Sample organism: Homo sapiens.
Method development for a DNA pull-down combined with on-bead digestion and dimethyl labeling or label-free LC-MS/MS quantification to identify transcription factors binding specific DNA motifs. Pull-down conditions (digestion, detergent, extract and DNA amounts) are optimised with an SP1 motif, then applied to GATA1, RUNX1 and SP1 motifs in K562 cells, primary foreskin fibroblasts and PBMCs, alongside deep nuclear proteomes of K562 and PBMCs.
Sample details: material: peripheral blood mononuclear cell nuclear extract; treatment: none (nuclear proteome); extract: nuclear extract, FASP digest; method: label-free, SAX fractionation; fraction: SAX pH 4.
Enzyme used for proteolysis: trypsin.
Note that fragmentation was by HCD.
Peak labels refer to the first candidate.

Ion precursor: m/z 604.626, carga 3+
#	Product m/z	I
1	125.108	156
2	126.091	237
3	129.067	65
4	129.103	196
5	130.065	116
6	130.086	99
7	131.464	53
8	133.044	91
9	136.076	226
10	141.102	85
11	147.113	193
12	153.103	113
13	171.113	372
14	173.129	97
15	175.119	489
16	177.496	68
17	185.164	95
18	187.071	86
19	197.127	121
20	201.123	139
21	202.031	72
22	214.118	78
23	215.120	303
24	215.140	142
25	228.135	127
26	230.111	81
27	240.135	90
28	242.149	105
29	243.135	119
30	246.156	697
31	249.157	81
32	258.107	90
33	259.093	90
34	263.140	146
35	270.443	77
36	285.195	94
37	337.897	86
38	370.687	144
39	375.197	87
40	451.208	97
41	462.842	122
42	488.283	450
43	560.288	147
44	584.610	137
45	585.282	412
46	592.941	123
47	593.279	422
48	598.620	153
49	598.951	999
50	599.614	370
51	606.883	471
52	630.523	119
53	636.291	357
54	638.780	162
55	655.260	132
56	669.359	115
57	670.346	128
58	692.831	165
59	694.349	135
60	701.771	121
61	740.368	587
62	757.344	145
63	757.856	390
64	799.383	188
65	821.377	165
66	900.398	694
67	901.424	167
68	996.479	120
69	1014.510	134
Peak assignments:
175.119,y_1
246.156,y_2
375.197,y_3
488.283,y_4
740.368,y_6
370.687,y_6^2
900.398,y_7
636.291,y_10^2
692.831,y_11^2
757.344,y_12^2
821.377,y_13^2
171.113,b_1
670.346,b_5
799.383,b_6
598.620,precursor-H2O^3
598.951,precursor-NH3^3
215.140,int EL-CO
230.111,int QE-CO
243.135,int EL
258.107,int QE
259.093,int EE
133.044,C(cam) immonium
Proposed peptide: [+42.0106]-KQELEEIC[+57.0215]HDLEAR (confidence 99%)
Monoisotopic mass: 1810.8520 Da
Species: Homo sapiens
Measured neutral mass: 1810.856 Da
Order not fixed by the main ion series: H9-D10